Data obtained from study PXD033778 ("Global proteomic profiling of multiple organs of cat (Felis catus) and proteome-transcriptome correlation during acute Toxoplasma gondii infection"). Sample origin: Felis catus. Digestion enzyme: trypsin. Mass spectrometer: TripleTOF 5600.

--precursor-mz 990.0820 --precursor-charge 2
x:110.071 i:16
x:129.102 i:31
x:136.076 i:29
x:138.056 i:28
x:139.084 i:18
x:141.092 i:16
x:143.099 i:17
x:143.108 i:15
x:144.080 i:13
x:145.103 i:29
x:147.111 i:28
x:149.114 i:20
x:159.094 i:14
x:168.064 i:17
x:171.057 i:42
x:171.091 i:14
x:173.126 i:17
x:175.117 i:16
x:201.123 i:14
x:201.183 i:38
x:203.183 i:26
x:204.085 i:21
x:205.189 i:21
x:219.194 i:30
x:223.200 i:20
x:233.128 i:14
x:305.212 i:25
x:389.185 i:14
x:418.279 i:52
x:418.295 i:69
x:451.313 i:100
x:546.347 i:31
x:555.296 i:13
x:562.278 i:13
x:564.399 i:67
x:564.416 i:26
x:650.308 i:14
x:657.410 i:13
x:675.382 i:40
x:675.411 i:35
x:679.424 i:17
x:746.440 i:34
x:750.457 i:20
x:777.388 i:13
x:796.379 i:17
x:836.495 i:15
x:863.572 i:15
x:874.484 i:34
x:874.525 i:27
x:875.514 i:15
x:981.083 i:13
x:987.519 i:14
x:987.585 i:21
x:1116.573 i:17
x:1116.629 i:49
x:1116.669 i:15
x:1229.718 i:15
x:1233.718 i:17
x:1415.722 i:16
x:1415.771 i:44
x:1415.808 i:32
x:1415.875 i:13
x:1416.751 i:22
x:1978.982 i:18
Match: (itraq8)-LQEAQLELADIK(itraq8)
Confidence: confident
Elemental formula: C74[13C]14H151N21[15N]2O27
Precursor error: -3.3 ppm
Matched intensity: 39%
Bonds covered: 11 of 11
Source protein: cGMP-dependent protein kinase interacting domain-containing protein (PPP1R12B, A0ABI7Z753)
Location: 1058-1069
Taxon: Felis catus
Precursor neutral mass: 1978.149 Da
Stretches of unproven order: none
Peak labels:
x:110.071 i:16 ion:n/a
x:129.102 i:31 ion:n/a
x:136.076 i:29 ion:n/a
x:138.056 i:28 ion:n/a
x:139.084 i:18 ion:n/a
x:141.092 i:16 ion:n/a
x:143.099 i:17 ion:n/a
x:143.108 i:15 ion:n/a
x:144.080 i:13 ion:n/a
x:145.103 i:29 ion:n/a
x:147.111 i:28 ion:n/a
x:149.114 i:20 ion:n/a
x:159.094 i:14 ion:n/a
x:168.064 i:17 ion:n/a
x:171.057 i:42 ion:n/a
x:171.091 i:14 ion:n/a
x:173.126 i:17 ion:n/a
x:175.117 i:16 ion:n/a
x:201.123 i:14 ion:n/a
x:201.183 i:38 ion:n/a
x:203.183 i:26 ion:n/a
x:204.085 i:21 ion:n/a
x:205.189 i:21 ion:n/a
x:219.194 i:30 ion:n/a
x:223.200 i:20 ion:n/a
x:233.128 i:14 ion:n/a
x:305.212 i:25 ion:whole tag
x:389.185 i:14 ion:n/a
x:418.279 i:52 ion:n/a
x:418.295 i:69 ion:b1
x:451.313 i:100 ion:y1
x:546.347 i:31 ion:b2
x:555.296 i:13 ion:n/a
x:562.278 i:13 ion:n/a
x:564.399 i:67 ion:y2
x:564.416 i:26 ion:n/a
x:650.308 i:14 ion:n/a
x:657.410 i:13 ion:n/a
x:675.382 i:40 ion:n/a
x:675.411 i:35 ion:b3
x:679.424 i:17 ion:y3
x:746.440 i:34 ion:b4
x:750.457 i:20 ion:y4
x:777.388 i:13 ion:n/a
x:796.379 i:17 ion:n/a
x:836.495 i:15 ion:n/a
x:863.572 i:15 ion:n/a
x:874.484 i:34 ion:b5
x:874.525 i:27 ion:n/a
x:875.514 i:15 ion:n/a
x:981.083 i:13 ion:parent-H2O^2+
x:987.519 i:14 ion:n/a
x:987.585 i:21 ion:b6
x:1116.573 i:17 ion:n/a
x:1116.629 i:49 ion:b7
x:1116.669 i:15 ion:n/a
x:1229.718 i:15 ion:b8
x:1233.718 i:17 ion:y8
x:1415.722 i:16 ion:n/a
x:1415.771 i:44 ion:b10
x:1415.808 i:32 ion:y10-H2O
x:1415.875 i:13 ion:n/a
x:1416.751 i:22 ion:n/a
x:1978.982 i:18 ion:n/a